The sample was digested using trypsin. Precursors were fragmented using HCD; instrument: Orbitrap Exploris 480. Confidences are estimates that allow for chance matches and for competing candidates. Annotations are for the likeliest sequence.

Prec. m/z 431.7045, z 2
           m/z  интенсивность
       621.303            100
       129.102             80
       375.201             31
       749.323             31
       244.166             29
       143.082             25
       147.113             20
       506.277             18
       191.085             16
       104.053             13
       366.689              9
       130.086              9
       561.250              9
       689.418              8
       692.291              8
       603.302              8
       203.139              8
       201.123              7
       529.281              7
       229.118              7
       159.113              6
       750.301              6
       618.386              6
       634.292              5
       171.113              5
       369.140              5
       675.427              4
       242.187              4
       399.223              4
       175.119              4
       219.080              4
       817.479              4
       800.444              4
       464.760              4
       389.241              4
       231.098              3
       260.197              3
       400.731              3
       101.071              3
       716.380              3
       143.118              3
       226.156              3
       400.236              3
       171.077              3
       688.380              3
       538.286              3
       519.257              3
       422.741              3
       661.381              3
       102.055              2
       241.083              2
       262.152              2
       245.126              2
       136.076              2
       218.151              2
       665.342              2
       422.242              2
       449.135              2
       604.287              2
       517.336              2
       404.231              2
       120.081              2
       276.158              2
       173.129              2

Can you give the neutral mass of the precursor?
It comes to 861.394 Da, via (m/z − 1.00728) × 2.

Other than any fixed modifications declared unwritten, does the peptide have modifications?
No, nothing to report.

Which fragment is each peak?
147.113 (y1 +K), 244.166 (y2 +P), 561.250 (y5 +SDD), 692.291 (y6 +M), 171.113 (b2 +LG), 129.102 (y1-H2O), 130.086 (y1-NH3), 226.156 (y2-H2O), 143.118 (a2), 449.135 (internal MSDD), 104.053 (Imm-M)

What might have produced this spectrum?
LGMSDDPK
Confidence: firm

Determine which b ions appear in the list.
b2.

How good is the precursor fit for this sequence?
Against the calculated m/z of 431.7024, the error is +4.9 ppm.

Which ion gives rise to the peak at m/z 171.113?
m/z 171.113 is identified as b2, representing the first 2 residues (LG), charge 1+.

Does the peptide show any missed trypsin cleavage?
None present.